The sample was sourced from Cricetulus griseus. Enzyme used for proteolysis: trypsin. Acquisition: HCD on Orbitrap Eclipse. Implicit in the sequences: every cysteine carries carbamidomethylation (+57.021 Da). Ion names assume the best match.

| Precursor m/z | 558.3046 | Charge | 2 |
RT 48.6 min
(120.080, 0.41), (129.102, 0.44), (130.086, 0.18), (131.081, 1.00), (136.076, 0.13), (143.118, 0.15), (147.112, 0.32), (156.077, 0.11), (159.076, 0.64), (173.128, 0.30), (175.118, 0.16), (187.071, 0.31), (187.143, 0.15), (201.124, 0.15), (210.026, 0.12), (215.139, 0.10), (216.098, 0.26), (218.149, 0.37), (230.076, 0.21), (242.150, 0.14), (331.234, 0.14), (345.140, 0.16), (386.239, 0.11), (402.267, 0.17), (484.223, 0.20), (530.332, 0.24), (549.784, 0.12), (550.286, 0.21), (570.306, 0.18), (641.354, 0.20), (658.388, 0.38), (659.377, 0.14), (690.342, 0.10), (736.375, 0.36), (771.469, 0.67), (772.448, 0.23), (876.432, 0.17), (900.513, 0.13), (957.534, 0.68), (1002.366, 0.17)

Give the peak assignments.
147.112 is y1 +K, 218.149 is y2 +A, 331.234 is y3 +L, 402.267 is y4 +A, 530.332 is y5 +Q, 658.388 is y6 +Q, 771.469 is y7 +L, 386.239 is y7^2+, 900.513 is y8 +E, 957.534 is y9 +G, 159.076 is b2 +SA, 216.098 is b3 +G, 345.140 is b4 +E, 129.102 is y1-H2O, 130.086 is y1-NH3, 201.124 is y2-NH3, 641.354 is y6-NH3, 131.081 is a2, 187.071 is internal-GE, 242.150 is internal-LQ

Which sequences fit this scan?
SAGELQQALAK
Confidence: 99%

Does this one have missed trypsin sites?
Zero.

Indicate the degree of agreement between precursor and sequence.
The theoretical value, m/z 558.3064, yields a relative error of -3.2 ppm.

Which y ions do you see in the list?
y1, y2, y3, y4, y5, y6, y7, y8 and y9.

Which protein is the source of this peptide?
Golgin subfamily A member 4 isoform X2 (Golga4, A0A9J7FX88), residues 844 to 854; number of other genes with the same peptide: 2.